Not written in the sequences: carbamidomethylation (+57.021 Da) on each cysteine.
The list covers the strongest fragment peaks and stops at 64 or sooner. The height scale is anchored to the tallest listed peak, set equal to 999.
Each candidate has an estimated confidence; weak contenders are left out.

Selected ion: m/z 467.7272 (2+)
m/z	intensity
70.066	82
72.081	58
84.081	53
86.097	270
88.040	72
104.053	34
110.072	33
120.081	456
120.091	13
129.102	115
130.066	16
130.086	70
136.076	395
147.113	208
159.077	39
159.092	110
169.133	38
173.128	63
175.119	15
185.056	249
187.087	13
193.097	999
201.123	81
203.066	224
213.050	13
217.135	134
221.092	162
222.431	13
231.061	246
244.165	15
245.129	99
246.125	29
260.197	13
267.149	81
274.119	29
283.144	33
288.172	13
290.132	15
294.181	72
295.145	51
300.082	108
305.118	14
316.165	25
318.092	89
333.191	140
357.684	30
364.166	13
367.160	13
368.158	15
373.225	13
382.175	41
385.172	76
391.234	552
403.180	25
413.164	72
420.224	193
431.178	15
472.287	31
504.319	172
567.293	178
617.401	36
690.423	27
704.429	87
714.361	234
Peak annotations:
* 147.113 = y1 +K
* 333.191 = y2 +W
* 420.224 = y3 +S
* 567.293 = y4 +F
* 714.361 = y5 +F
* 357.684 = y5^2+
* 221.092 = b2 +GY
* 368.158 = b3 +F
* 129.102 = y1-H2O
* 130.086 = y1-NH3
* 316.165 = y2-NH3
* 193.097 = a2
* 246.125 = internal SW-CO
* 267.149 = internal FF-CO
* 274.119 = internal SW
* 295.145 = internal FF
* 364.166 = internal FFS-H2O
* 382.175 = internal FFS
* 84.081 = imm K-NH3
* 120.081 = imm F
* 136.076 = imm Y
* 159.092 = imm W
Proposed peptide: GYFFSWK
ID confidence: high, 99%
Molecular formula: C49H59N9O10
Calculated mass: 933.4385 Da
Error: +1.5 ppm
Matched intensity: 52%
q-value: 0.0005
From protein: C-type lectin domain-containing protein (PSYICH_LOCUS3506, A0A9P0CLZ9)
Species: Psylliodes chrysocephalus
Further peaks fit a co-eluting peptide: DDSIIPFK (2+), giving b2 231.061, y2 294.181, b3 318.092, y3 391.234, b4 431.178, y4 504.319, y5 617.401, y6 704.429

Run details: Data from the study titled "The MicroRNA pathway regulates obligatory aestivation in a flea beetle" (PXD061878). The biological source of the sample is Psylliodes chrysocephalus. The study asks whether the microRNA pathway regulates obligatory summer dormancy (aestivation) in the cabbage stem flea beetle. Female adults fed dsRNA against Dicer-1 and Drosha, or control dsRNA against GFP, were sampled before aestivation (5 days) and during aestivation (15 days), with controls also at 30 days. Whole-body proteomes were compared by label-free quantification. Recorded for this sample: material: whole body, adult females (pool of 4). Digestion was done with trypsin. How were the spectra acquired? On Q Exactive, using HCD.